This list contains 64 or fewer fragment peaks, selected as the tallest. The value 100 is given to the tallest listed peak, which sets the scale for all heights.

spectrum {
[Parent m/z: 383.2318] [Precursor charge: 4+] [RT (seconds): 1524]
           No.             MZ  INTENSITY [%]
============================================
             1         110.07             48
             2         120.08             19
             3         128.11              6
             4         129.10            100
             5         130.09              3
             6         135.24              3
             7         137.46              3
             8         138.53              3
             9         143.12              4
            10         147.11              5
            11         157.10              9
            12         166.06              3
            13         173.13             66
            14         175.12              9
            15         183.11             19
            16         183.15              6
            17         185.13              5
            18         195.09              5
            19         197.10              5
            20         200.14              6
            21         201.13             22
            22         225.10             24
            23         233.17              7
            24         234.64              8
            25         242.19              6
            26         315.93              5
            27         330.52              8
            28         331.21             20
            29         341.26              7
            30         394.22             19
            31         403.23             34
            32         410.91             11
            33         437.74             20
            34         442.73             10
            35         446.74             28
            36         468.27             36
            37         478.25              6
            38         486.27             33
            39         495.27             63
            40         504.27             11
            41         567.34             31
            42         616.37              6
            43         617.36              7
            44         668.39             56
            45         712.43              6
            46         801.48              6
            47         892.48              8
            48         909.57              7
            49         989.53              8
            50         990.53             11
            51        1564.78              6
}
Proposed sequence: LKVTVPSHTVHGVR
Posterior probability: 99%
Mods: none
Species: Homo sapiens
Measured neutral mass: 1528.898 Da
Order not shown by the fragments: L1-K2, T4-V5, G12-V13
Fragment matches:
internal-GV-CO 129.10
internal-VT-CO 173.13
y9^2+ 495.27
y6 668.39
imm. H 110.07
y4 468.27
y7^2+ 403.23
y9-H2O^2+ 486.27
y5 567.34
y8^2+ 446.74
internal-SH 225.10
internal-VT 201.13
y8-H2O^2+ 437.74
y3 331.21
internal-VT-H2O 183.11
y7-H2O^2+ 394.22
y1 175.12
internal-GV 157.10
y4^2+ 234.64
y9^3+ 330.52
y9 989.53
y8 892.48
b3 341.26
b2 242.19
internal-HG 195.09
internal-SH-CO 197.10

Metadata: The analysed material came from Homo sapiens. Note that fragmentation was by HCD.